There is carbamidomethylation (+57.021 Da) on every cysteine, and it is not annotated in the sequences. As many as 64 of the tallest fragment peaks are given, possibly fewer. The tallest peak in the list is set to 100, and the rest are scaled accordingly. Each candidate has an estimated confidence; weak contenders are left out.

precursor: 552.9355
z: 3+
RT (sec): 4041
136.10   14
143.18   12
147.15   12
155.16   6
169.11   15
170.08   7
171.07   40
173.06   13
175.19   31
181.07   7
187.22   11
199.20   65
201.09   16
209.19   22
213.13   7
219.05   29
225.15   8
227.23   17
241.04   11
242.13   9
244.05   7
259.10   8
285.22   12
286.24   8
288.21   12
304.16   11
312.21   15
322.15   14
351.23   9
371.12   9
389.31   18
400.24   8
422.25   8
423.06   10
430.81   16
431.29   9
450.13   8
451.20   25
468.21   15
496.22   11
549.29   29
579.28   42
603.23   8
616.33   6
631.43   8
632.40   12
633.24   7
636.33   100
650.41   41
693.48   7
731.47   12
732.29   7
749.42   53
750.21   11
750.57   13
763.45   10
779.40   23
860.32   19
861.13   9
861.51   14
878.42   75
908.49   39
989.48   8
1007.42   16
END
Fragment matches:
ion	m/z
y1 +R	175.19
y2 +L	288.21
y3 +T	389.31
y4 +C	549.29
y5 +S	636.33
y6 +L	749.42
y7 +E	878.42
y8 +E	1007.42
b2 +HA	209.19
b3 +L	322.15
b4 +E	451.20
b5 +Q	579.28
b6 +A	650.41
b7 +E	779.40
b8 +E	908.49
y8-H2O	989.48
b3-H2O	304.16
b6-H2O	632.40
a2	181.07
Top hit: HALEQAEELSCTLR
Reliability: 0.99
Formula: C68H113N21O25S; Cleavages seen: 12 of 13; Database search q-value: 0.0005; Protein: magnesium chelatase (AB1Y20_016567, A0AB34ICV3); Organism: Prymnesium parvum; Measured neutral mass: 1655.785 Da; Stretches of unproven order: H1-A2

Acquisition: The biological source of the sample is Prymnesium parvum. Sample conditions: strain: 12B1; material: lyophilized cell pellet; extract: tryptic peptides (urea/SDS lysate). Protease for the digest: trypsin. Instrument and fragmentation method: Orbitrap Fusion, HCD. The fragment scans are low resolution (about ±0.5 m/z).